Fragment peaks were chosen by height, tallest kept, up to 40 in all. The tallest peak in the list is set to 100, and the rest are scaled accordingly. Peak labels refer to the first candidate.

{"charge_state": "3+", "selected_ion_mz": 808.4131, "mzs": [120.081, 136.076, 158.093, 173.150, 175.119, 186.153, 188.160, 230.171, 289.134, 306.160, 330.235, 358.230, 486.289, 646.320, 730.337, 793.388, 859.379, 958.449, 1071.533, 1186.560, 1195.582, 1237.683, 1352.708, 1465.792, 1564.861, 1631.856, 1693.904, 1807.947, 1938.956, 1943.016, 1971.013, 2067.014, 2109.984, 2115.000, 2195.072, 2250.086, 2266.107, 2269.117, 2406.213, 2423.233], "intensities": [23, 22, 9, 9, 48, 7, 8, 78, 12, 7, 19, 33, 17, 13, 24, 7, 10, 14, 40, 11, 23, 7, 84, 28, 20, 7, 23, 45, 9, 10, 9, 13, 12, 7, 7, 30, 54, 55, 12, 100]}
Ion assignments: 175.119 y1 +R | 306.160 y2 +M | 730.337 y5 +NYF | 859.379 y6 +E | 958.449 y7 +V | 1071.533 y8 +I | 1186.560 y9 +D | 358.230 b1 +(tmt)-Q | 486.289 b2 +Q | 646.320 b3 +C(cam) | 793.388 b4 +F | 1237.683 b6 +SK(tmt) | 1352.708 b7 +D | 1465.792 b8 +I | 1564.861 b9 +V | 1693.904 b10 +E | 1807.947 b11 +N | 1971.013 b12 +Y | 158.093 y1-NH3 | 289.134 y2-NH3 | 330.235 a1 | 1943.016 a12 | 2423.233 prec | 120.081 imm. F | 136.076 imm. Y | 230.171 cleaved tag
Call: (tmt)-QQC(cam)FSK(tmt)DIVENYFMR
Confidence in the match: high
PTMs: a TMT 6/10/11-plex tag on the N-terminus, carbamidomethylation on C3 and a TMT 6/10/11-plex tag on K6 | Mass error: -0.2 ppm | Share of listed intensity explained: 74% | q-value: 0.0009 | Protein: Transcription intermediary factor 1-beta (TRIM28, Q13263) | Residues: 122-136 | Organism: Homo sapiens | Residues the ladder does not order: S5-K6

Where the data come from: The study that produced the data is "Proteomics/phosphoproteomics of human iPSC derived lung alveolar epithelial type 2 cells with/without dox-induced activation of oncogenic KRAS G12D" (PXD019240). Taxon: Homo sapiens. The sample was digested using trypsin. The instrument in this experiment was Q Exactive HF-X. These are deconvoluted peaks, so an ion of higher charge, the precursor included, can appear at its 1+ m/z.